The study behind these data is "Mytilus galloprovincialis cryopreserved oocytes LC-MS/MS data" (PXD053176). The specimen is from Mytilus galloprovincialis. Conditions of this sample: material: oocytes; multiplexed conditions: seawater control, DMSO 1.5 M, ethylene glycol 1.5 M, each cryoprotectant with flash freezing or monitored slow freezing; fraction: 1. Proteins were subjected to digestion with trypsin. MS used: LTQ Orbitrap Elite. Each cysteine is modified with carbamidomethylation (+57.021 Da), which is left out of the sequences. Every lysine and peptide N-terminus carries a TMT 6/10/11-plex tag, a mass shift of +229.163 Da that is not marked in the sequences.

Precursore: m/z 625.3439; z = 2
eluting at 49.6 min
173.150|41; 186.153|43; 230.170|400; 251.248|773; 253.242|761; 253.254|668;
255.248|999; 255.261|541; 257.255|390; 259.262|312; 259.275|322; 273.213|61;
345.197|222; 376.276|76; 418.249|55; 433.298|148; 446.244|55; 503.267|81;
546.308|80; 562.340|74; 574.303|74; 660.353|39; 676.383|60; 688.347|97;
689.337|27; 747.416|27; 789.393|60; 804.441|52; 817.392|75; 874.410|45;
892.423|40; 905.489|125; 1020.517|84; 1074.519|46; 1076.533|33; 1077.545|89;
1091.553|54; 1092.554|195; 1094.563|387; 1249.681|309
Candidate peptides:
* DTGANEGK - 99%
Modifications: only the fixed ones
Backbone bonds with an ion: 7 of 7
Taxon: Mytilus galloprovincialis
Neutral mass: 1248.673 Da
Identified fragments: [(376.276, "y1"), (433.298, "y2"), (562.340, "y3"), (676.383, "y4"), (747.416, "y5"), (804.441, "y6"), (905.489, "y7"), (345.197, "b1"), (446.244, "b2"), (503.267, "b3"), (574.303, "b4"), (688.347, "b5"), (817.392, "b6"), (874.410, "b7"), (418.249, "a2"), (546.308, "a4"), (660.353, "a5"), (789.393, "a6"), (1249.681, "precursor"), (230.170, "whole tag")]